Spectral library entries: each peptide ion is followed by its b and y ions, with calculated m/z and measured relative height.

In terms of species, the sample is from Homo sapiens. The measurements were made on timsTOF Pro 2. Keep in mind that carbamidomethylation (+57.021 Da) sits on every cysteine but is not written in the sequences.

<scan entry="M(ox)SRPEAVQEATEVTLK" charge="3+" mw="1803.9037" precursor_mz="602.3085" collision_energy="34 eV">
<mz>394.1920 460.3130 589.3555 617.2712 659.3484 673.3063 688.3083 690.4033 761.4404 787.3767 829.4414 890.4829 915.4353 1018.5415</mz>
<intensity>46 29 25 100 25 32 61 37 25 38 14 32 50 25</intensity>
<ann>"b7²⁺" "y4" "y5" "b5" "y12²⁺" "b12²⁺" "b6" "y6" "y7" "b7" "y15²⁺" "y8" "b8" "y9"</ann>
</scan>

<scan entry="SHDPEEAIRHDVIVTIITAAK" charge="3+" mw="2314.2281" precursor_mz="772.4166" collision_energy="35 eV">
<mz>225.0982 340.1252 566.2205 693.8235 717.4505 775.4749 799.8997 929.6030 988.5624 1028.6714 1046.0758</mz>
<intensity>87 55 43 74 49 27 49 56 100 66 45</intensity>
<ann>"b2" "b3" "b5" "b12²⁺" "y7" "y14²⁺" "b14²⁺" "y9" "y18²⁺" "y10" "y19²⁺"</ann>
</scan>

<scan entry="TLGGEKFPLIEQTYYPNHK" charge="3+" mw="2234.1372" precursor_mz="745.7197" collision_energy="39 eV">
<mz>398.2146 411.2007 415.7240 461.7245 495.2674 525.7538 586.3195 590.2751 593.3293 646.8171 657.3586 658.3307 707.8824 733.3879 821.3940 830.4407 870.9458 889.4672 922.4418 943.5247 953.9885 976.4937 982.4993 1011.0100 1050.5004 1056.6088 1067.5520 1179.5430 1185.6514 1292.6270 1502.7638</mz>
<intensity>34 37 59 73 52 100 38 64 47 46 82 98 86 52 66 48 94 51 62 46 66 58 57 58 41 52 31 53 35 63 23</intensity>
<ann>"y3" "y6²⁺" "b8²⁺" "y7²⁺" "y4" "y8²⁺" "b6" "y9²⁺" "b11²⁺" "y10²⁺" "b12²⁺" "y5" "b13²⁺" "b7" "y6" "b8" "b15²⁺" "y14²⁺" "y7" "b9" "y15²⁺" "b17²⁺" "y16²⁺" "y17²⁺" "y8" "b10" "y18²⁺" "y9" "b11" "y10" "y12"</ann>
</scan>

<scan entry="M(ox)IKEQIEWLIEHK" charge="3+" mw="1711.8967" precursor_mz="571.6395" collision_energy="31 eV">
<mz>284.1717 389.2217 413.2143 518.2643 526.2984 537.7681 639.3824 646.3229 662.8484 759.4069 783.4379 825.4617 888.4495 954.5043 1067.5884 1074.5288</mz>
<intensity>69 54 65 66 58 70 68 91 27 43 63 59 100 23 41 60</intensity>
<ann>"y2" "b3" "y3" "b4" "y4" "b8²⁺" "y5" "b5" "y10²⁺" "b6" "y12²⁺" "y6" "b7" "y7" "y8" "b8"</ann>
</scan>

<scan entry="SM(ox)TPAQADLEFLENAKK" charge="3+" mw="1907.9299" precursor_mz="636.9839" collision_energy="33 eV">
<mz>336.1224 425.2451 460.2878 589.3304 632.2708 639.3405 702.4145 703.3080 703.3698 738.8883 787.4147 818.3349 837.9385 849.4828 931.4189 978.5255 1060.4615 1091.6095 1206.6365 1277.6736</mz>
<intensity>25 43 26 32 34 23 29 38 31 42 71 22 100 20 18 19 26 11 17 16</intensity>
<ann>"b3" "y7²⁺" "y4" "y5" "b6" "y11²⁺" "y6" "b7" "y12²⁺" "y13²⁺" "y14²⁺" "b8" "y15²⁺" "y7" "b9" "y8" "b10" "y9" "y10" "y11"</ann>
</scan>

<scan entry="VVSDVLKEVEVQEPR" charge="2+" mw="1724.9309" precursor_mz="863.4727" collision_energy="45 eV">
<mz>401.2031 401.2143 500.2715 529.2729 613.3555 628.3413 856.4523 870.4931 985.4949 1113.5898 1197.6725 1226.6740 1325.7423 1454.7737 1527.8013</mz>
<intensity>60 73 100 51 51 30 38 41 40 46 12 15 14 28 44</intensity>
<ann>"b4" "y3" "b5" "y4" "b6" "y5" "y7" "b8" "y8" "y9" "b11" "y10" "y11" "b13" "y13"</ann>
</scan>

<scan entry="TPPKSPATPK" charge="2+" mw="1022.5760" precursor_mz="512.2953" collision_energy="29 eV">
<mz>244.1656 296.1605 345.2133 513.3031 600.3351 679.3774 728.4301 780.4250 825.4829</mz>
<intensity>52 60 45 66 41 54 27 46 100</intensity>
<ann>"y2" "b3" "y3" "y5" "y6" "b7" "y7" "b8" "y8"</ann>
</scan>

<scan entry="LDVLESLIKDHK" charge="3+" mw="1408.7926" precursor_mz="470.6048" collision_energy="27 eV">
<mz>284.1717 399.1987 420.7505 527.2936 541.8138 591.3481 640.3777 648.8615 753.4617 840.4938 969.5364</mz>
<intensity>66 61 18 47 100 57 42 91 35 84 26</intensity>
<ann>"y2" "y3" "y7²⁺" "y4" "y9²⁺" "y10²⁺" "y5" "y11²⁺" "y6" "y7" "y8"</ann>
</scan>

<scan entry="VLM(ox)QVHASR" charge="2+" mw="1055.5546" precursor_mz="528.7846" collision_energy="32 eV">
<mz>262.1510 333.1881 360.1952 470.2470 488.2537 569.3154 587.3221 697.3740 795.4182 844.4094 957.4935</mz>
<intensity>59 72 48 100 46 40 50 76 63 90 41</intensity>
<ann>"y2" "y3" "b3" "y4" "b4" "y5" "b5" "y6" "b7" "y7" "y8"</ann>
</scan>

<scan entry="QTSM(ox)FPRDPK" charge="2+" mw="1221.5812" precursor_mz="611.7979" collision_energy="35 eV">
<mz>244.1656 515.2936 612.3464 759.4148 979.4302 993.4822</mz>
<intensity>100 88 25 75 59 77</intensity>
<ann>"y2" "y4" "y5" "y6" "b8" "y8"</ann>
</scan>

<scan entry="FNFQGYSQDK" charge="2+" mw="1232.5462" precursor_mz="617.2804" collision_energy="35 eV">
<mz>390.1983 409.1870 640.2937 697.3151 825.3737 844.3624 972.4210 972.4421 1086.4851</mz>
<intensity>52 97 32 39 100 31 61 59 38</intensity>
<ann>"y3" "b3" "y5" "y6" "y7" "b7" "b8" "y8" "y9"</ann>
</scan>

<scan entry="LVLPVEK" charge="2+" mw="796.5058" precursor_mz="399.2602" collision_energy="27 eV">
<mz>276.1554 375.2238 472.2766 585.3607 684.4291</mz>
<intensity>72 56 100 98 31</intensity>
<ann>"y2" "y3" "y4" "y5" "y6"</ann>
</scan>

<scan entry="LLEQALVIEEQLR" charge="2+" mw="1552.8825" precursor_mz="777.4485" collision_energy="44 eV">
<mz>227.1754 356.2180 416.2616 484.2766 545.3042 555.3137 668.3978 674.3468 787.4308 886.4993 999.5833 1070.6205 1198.6790 1327.7216 1440.8057</mz>
<intensity>59 43 100 58 39 67 79 77 93 82 85 61 36 30 47</intensity>
<ann>"b2" "b3" "y3" "b4" "y4" "b5" "b6" "y5" "y6" "y7" "y8" "y9" "y10" "y11" "y12"</ann>
</scan>